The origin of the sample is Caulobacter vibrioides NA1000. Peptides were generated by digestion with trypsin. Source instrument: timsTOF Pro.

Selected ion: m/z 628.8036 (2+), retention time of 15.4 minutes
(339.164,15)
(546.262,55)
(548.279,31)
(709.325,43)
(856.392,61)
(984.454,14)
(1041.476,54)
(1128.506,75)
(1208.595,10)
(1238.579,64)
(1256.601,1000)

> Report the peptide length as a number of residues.
It contains 11 residues.

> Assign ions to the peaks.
[(546.26, "y5"), (548.28, "b5"), (709.33, "y6"), (856.39, "y7"), (984.45, "y8"), (1041.48, "y9"), (1128.51, "y10"), (1256.60, "p")]

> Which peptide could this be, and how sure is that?
KSGQFYGANER 99%

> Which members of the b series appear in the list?
b5.

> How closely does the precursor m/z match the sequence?
Theory gives m/z 628.8046; the error is then -1.5 ppm.